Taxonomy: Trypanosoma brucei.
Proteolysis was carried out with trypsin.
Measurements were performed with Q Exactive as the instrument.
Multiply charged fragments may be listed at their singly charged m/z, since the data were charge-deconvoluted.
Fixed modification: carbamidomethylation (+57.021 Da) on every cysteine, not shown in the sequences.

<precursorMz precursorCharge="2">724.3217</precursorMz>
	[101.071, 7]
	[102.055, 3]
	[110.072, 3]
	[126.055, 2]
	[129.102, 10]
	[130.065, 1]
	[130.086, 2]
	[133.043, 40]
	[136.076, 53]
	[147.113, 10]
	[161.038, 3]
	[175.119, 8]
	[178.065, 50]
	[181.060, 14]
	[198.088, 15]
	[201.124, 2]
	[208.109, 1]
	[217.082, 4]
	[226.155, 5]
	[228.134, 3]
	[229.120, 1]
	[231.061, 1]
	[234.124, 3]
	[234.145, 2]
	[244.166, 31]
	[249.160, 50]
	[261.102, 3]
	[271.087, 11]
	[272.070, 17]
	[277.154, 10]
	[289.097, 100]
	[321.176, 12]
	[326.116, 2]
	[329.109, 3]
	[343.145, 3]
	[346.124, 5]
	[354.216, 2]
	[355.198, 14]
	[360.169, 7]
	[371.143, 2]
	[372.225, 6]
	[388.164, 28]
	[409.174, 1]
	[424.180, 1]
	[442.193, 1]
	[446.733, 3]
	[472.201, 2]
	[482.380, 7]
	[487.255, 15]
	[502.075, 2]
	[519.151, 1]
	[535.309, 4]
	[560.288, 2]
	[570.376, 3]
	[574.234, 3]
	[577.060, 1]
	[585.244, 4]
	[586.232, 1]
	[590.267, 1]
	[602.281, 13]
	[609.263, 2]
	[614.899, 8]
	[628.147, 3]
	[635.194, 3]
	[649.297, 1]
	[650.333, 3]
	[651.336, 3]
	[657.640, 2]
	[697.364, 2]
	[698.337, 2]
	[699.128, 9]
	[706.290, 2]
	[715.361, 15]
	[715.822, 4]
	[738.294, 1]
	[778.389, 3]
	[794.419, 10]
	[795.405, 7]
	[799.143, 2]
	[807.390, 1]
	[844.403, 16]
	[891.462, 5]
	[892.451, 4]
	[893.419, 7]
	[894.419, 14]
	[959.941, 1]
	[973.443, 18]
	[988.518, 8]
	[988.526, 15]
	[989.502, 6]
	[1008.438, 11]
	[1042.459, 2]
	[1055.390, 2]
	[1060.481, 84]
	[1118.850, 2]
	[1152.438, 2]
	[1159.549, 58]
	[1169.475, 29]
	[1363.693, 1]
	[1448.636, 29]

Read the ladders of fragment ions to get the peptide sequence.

The precursor ion at m/z 724.3217 carries charge 2+, so its neutral mass is 1446.629 Da.

The y-ion series, read from the C-terminus, with a start of 19.018 (water plus a proton):
y1 147.113: +128.095 = K
y2 244.166: +97.053 = P
y3 372.225: +128.059 = Q
y4 487.255: +115.030 = D
y5 602.281: +115.026 = D
y6 715.361: +113.080 = L/I
y7 844.403: +129.042 = E
y8 973.443: +129.040 = E
y9 1060.481: +87.038 = S
y10 1159.549: +99.068 = V
MH+ minus the last y ion: 288.09 = possibly C(+57.02) + Q (order not shown)

b ladder, starting at 1.007 for a proton, read from the N-terminus:
b2 289.097: +288.090 = possibly C(+57.02) + Q (order not shown)
b3 388.164: +99.067 = V

The steps fix [288.090 Da]VSEELDDQPK, where a mass stands for residues that they leave open. Each L may be isoleucine.

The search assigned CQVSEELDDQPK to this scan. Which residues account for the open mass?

- C[+57.0215]Q: calculated 288.089, observed 288.090
The peptide's calculated mass is 1446.630 Da.

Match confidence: confident, 99%
Fragment annotation: 147.113 = y(1); 244.166 = y(2); 372.225 = y(3); 487.255 = y(4); 602.281 = y(5); 715.361 = y(6); 844.403 = y(7); 973.443 = y(8); 1060.481 = y(9); 1159.549 = y(10); 289.097 = b(2); 388.164 = b(3); 129.102 = y(1)-H2O; 130.086 = y(1)-NH3; 226.155 = y(2)-H2O; 354.216 = y(3)-H2O; 355.198 = y(3)-NH3; 698.337 = y(6)-NH3; 1042.459 = y(9)-H2O; 271.087 = b(2)-H2O; 272.070 = b(2)-NH3; 371.143 = b(3)-NH3; 586.232 = b(5)-H2O; 133.043 = a(1); 261.102 = a(2); 360.169 = a(3); 201.124 = internal LD-CO; 217.082 = internal SE; 228.134 = internal QV; 229.120 = internal LD; 231.061 = internal DD; 346.124 = internal SEE; 472.201 = internal LDDQ; 101.071 = Imm-Q; 102.055 = Imm-E